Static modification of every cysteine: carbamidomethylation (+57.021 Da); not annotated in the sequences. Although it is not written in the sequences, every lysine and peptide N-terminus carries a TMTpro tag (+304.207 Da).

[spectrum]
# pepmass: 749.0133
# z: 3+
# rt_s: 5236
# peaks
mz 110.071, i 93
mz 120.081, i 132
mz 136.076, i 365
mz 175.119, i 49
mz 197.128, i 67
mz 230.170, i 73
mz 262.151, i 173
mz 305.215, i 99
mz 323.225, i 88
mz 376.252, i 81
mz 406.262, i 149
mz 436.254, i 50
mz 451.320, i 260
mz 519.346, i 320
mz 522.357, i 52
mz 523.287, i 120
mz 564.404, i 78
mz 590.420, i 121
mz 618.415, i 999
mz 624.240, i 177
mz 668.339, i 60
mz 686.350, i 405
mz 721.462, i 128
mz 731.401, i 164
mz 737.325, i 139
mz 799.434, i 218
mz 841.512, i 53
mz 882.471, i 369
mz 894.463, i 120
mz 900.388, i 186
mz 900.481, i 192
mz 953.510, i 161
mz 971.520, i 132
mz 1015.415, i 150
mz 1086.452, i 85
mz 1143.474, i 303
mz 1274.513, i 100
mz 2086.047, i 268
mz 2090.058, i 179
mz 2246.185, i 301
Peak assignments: 136.076 (imm(Y)), 175.119 (y1), 262.151 (y2), 305.215 (cleaved tag), 436.254 (b1), 523.287 (b2), 624.240 (y5), 668.339 (b3-18), 686.350 (b3), 737.325 (y6), 799.434 (b4), 882.471 (b5-18), 900.388 (y7), 900.481 (b5), 953.510 (b6-18), 971.520 (b6), 1015.415 (y8), 1086.452 (y9), 1143.474 (y10), 1274.513 (y11)
Peptide call: MSYLTAMGADYLSCDSR
Assignment confidence: 99%
PTMs: only the fixed ones; Elemental formula: C88[13C]7H150N22[15N]2O32S3; Calculated monoisotopic mass: 2244.0186 Da; Neutral mass: 2244.018 Da; Order taken from the database: S13-D15

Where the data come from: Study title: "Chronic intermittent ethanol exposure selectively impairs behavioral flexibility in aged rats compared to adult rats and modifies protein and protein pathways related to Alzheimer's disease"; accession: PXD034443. The sample was obtained from Rattus norvegicus. Recorded for this sample: material: hippocampus; time: aged (70 weeks old at start); tmt mix: ethanol gavage and water gavage rats; fraction: 8. Peptides were produced with trypsin as the protease. Measurements were performed with Q Exactive HF as the instrument.